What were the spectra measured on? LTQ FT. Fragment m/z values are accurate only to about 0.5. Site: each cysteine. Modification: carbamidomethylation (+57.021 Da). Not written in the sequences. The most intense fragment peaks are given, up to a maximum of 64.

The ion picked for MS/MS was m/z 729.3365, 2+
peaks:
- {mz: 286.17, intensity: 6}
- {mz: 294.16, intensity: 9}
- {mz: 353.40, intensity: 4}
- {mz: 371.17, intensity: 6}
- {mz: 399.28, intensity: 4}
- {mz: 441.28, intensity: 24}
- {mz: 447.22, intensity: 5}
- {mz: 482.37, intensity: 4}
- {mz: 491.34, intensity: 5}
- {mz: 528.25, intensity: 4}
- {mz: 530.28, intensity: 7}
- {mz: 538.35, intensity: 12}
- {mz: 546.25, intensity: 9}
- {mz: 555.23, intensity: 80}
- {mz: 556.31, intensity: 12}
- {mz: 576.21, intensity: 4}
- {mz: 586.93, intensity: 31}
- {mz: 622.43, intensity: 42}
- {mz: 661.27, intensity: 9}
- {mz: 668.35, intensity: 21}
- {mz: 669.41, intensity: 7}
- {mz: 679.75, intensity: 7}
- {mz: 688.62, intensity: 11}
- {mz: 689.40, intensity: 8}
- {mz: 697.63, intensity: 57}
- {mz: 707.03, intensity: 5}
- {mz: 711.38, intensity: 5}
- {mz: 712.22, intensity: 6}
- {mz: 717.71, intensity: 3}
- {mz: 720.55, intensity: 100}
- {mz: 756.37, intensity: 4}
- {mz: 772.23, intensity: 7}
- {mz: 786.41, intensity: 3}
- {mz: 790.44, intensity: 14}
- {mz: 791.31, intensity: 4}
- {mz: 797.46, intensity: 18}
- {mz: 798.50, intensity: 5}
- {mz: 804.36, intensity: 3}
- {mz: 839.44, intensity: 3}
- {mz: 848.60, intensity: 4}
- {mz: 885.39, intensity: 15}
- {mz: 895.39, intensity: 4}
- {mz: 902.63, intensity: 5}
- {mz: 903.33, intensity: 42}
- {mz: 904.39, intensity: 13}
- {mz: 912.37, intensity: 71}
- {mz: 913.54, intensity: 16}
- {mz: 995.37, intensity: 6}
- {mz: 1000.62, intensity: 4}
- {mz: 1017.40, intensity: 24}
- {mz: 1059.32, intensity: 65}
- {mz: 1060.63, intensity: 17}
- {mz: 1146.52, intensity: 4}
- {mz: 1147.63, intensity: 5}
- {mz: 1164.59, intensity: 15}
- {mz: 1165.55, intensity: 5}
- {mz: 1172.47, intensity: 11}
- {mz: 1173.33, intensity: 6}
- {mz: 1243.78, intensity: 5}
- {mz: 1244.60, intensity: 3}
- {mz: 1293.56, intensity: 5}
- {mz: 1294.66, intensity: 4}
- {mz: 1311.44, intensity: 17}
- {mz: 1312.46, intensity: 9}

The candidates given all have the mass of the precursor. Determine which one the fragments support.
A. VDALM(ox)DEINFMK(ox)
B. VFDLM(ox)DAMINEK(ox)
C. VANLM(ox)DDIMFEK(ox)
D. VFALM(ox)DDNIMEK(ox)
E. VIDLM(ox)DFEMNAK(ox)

Choose A, VDALM(ox)DEINFMK(ox).

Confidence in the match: 0.99
Matched peaks:
m/z 720.55: p-H2O++
m/z 555.23: y4
m/z 912.37: y7
m/z 1059.32: y8
m/z 903.33: b8
m/z 622.43: y10++
m/z 586.93: y9++
m/z 1017.40: b9
m/z 441.28: y3
m/z 668.35: y5
m/z 797.46: y6
m/z 913.54: y7 isotope
m/z 1164.59: b10
m/z 885.39: b8-H2O
m/z 790.44: b7
m/z 904.39: b8 isotope
m/z 556.31: y4 isotope
m/z 1172.47: y9
m/z 294.16: y2
m/z 546.25: b5
m/z 661.27: b6
m/z 772.23: b7-H2O
m/z 530.28: y8++
m/z 679.75: y11++
m/z 669.41: y5 isotope
m/z 1173.33: y9 isotope
m/z 286.17: b3
m/z 371.17: a4
m/z 1165.55: b10 isotope
m/z 798.50: y6 isotope
m/z 1147.63: b10-NH3
m/z 528.25: b5-H2O
m/z 895.39: y7-NH3
m/z 1146.52: b10-H2O
m/z 791.31: b7 isotope